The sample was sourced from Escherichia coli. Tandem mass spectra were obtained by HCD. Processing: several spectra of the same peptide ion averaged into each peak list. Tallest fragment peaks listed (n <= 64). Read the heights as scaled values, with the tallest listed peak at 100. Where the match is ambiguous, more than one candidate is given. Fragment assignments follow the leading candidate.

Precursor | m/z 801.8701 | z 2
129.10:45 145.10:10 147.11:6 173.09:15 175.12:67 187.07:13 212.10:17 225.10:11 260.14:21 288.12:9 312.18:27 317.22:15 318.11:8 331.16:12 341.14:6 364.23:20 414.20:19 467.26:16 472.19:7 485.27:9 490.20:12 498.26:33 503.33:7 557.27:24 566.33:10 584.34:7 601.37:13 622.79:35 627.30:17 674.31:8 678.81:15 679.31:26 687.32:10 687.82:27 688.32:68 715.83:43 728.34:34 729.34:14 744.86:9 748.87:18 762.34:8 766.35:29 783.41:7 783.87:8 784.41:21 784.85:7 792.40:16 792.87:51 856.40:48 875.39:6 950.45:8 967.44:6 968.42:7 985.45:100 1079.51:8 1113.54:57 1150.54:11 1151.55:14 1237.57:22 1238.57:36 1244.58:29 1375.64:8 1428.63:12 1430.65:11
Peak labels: a2 = 145.10 | b2 = 173.09 | y1 = 175.12 | int(GE) = 187.07 | b3-H2O = 212.10 | int(MK) = 260.14 | int(TGE) = 288.12 | y2 = 312.18 | int(GEM) = 318.11 | b4-H2O = 341.14 | b5-H2O = 472.19 | b5 = 490.20 | y3 = 498.26 | y8²⁺ = 557.27 | y9²⁺ = 622.79 | y4 = 627.30 | y10²⁺ = 687.32 | y11²⁺ = 715.83 | y5 = 728.34 | y12²⁺ = 766.35 | precursor-H2O²⁺ = 792.87 | y6 = 856.40 | b8 = 875.39 | y7-H2O = 967.44 | y7-NH3 = 968.42 | y7 = 985.45 | y8 = 1113.54 | y9 = 1244.58 | y11 = 1430.65
Best candidate: ATGEMKEQTEWHR [very strong, 99%]
Modified residues: none
Calculated monoisotopic mass: 1601.7256 Da
Protein: Single-stranded DNA-binding protein (ssb, P0AGE0)
Order not fixed by the main ion series: none